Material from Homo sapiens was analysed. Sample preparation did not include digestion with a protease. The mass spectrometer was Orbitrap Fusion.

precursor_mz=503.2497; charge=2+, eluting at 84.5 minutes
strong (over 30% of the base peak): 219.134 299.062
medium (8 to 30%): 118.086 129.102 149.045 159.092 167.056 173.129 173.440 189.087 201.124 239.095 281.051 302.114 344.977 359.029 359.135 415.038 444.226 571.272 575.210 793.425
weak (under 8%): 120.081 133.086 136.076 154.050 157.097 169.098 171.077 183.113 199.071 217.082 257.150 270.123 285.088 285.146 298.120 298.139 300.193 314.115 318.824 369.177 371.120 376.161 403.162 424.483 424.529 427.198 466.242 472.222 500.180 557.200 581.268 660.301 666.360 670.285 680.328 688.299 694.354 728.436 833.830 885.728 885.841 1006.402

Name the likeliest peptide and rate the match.
SEWDGIVTV (confidence 99%)

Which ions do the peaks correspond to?
118.086 is y1, 219.134 is y2, 217.082 is b2, 403.162 is b3, 575.210 is b5, 688.299 is b6, 201.124 is y2-H2O, 300.193 is y3-H2O, 199.071 is b2-H2O, 500.180 is b4-H2O, 557.200 is b5-H2O, 670.285 is b6-H2O, 189.087 is a2, 660.301 is a6, 359.135 is internal-WDG, 472.222 is internal-WDGI, 159.092 is imm W

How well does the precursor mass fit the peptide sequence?
Using the theoretical m/z of 503.2480, one obtains an error of +3.3 ppm.

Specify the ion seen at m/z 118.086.
That peak, m/z 118.086, is y1: the last residue (V), charge 1+.

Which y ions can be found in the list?
y1 and y2.